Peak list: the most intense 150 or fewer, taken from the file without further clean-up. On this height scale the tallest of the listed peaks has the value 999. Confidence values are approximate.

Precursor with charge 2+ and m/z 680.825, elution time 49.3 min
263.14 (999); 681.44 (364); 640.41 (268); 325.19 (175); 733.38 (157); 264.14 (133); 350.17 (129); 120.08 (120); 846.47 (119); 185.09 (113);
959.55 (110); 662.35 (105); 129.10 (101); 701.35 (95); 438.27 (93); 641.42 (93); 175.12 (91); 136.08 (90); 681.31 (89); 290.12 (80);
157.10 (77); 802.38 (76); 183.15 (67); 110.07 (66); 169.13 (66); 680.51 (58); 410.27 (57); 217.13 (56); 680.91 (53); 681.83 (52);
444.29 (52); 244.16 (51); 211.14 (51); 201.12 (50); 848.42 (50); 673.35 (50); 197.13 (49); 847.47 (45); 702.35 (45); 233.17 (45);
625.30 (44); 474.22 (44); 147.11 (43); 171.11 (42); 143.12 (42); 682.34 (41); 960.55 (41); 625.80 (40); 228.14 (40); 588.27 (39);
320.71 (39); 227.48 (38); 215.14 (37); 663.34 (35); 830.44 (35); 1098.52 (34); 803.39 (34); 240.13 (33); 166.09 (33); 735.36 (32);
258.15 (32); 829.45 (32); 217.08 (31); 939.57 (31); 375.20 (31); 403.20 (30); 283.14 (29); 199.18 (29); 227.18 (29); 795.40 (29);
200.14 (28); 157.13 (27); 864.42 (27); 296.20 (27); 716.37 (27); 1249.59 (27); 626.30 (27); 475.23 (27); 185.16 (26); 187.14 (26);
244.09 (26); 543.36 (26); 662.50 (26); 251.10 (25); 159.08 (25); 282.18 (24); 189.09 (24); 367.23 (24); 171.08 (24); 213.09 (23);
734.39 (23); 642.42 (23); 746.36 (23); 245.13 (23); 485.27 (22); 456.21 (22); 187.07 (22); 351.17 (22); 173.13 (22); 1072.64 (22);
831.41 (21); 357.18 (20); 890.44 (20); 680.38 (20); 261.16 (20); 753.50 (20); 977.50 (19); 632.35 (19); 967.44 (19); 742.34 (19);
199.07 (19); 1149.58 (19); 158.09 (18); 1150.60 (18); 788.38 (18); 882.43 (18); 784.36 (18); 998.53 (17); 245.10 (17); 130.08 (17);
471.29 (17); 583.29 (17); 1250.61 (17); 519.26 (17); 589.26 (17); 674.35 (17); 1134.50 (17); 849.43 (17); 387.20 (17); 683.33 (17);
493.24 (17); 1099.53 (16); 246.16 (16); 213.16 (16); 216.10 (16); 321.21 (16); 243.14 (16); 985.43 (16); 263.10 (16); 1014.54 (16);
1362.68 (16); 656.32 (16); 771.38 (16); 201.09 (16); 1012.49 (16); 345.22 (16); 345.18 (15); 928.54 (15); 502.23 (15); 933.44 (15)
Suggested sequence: SEKENIFYSPF
Probability correct: 99%
Chemical formula: C64H89N13O20; Calculated monoisotopic mass: 1359.6347 Da; Explained intensity: 30%; Bonds covered: 9 of 10; Precursor neutral mass: 1359.635 Da; Cleavage: one end was not made by the enzyme; Order not fixed by the main ion series: S1-E2
Ion assignments:
y(1): 166.09
y(2): 263.14
y(3): 350.17
b(2): 217.08
b(3): 345.18
b(4): 474.22
b(5): 588.27
b(6): 701.35
b(7): 848.42
b(9): 1098.52
y(2)-H2O: 245.13
b(2)-H2O: 199.07
b(4)-H2O: 456.21
b(6)-H2O: 683.33
a(2): 189.09
a(6): 673.35
int ENI: 357.18
int NIF: 375.20
int KENI: 485.27
immonium F: 120.08
immonium Y: 136.08
y(2)+i: 264.14
y(3)+i: 351.17
b(4)+i: 475.23
a(6)+i: 674.35
b(6)+i: 702.35
b(9)+i: 1099.53

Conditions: Sample from Bos taurus. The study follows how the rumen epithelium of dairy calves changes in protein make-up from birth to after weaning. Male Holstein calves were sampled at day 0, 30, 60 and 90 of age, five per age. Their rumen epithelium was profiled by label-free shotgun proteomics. Sample conditions: strain: Holstein; material: rumen epithelium. The protease used was trypsin. Recorded with HCD fragmentation (instrument: Q Exactive HF).